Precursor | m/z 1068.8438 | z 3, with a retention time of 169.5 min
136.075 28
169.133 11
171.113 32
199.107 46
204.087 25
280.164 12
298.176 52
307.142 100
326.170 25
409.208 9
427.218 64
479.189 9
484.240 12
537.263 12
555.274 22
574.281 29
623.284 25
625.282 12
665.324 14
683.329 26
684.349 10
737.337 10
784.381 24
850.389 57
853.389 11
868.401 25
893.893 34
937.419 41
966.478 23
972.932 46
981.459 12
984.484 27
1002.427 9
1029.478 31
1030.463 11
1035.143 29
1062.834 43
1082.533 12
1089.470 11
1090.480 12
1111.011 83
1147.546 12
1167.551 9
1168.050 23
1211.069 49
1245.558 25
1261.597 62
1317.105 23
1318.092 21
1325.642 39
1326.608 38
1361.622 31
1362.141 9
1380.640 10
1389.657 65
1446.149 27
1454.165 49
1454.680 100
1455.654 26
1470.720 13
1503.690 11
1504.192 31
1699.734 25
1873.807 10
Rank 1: TPVEGAQTSIYLASSPEVEGVSGRYFGDC(+57.02)K
P(correct): 99%
Monoisotopic mass: 3203.5081 Da
Mass error: +0.5 ppm
Explained intensity: 77%
Bonds covered: 20 of 29
Organism: Homo sapiens
Peak labels: 307.142 y(2), 1111.011 y(20)++, 1389.657 y(26)++, 427.218 b(4), 1261.597 y(23)++, 850.389 y(15)++, 298.176 b(3), 1211.069 y(22)++, 1454.165 y(27)++, 199.107 b(2), 972.932 y(18)++, 1062.834 prec-H2O+++, 937.419 y(17)++, 1325.642 y(24)++, 893.893 y(16)++, 171.113 a(2), 1029.478 y(19)++, 1504.192 y(28)++ isotope, 136.075 Imm-Y, 984.484 b(10), 683.329 b(7), 1455.654 y(13)-H2O, 1245.558 y(11), 623.284 y(11)++, 1699.734 y(15), 326.170 int. PVE, 784.381 b(8), 1317.105 y(24)-NH3++, 1168.050 y(21)++ isotope, 966.478 b(10)-H2O, 555.274 b(6), 665.324 b(7)-H2O, 484.240 b(5), 537.263 b(6)-H2O, 1090.480 y(9) isotope, 280.164 b(3)-H2O, 1147.546 b(11), 1089.470 y(9), 853.389 b(9)-H2O, 1503.690 y(28)++, 737.337 y(13)++, 1380.640 y(26)-H2O++, 1873.807 y(17), 1002.427 y(8), 409.208 b(4)-H2O, 479.189 y(4), 1167.551 y(21)++

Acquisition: The analysed material came from Homo sapiens. The sample: material: colorectal tissue, microdissected cells (FFPE); clinical group: normal mucosa. Digestion enzyme: trypsin. Fragmentation mode: HCD.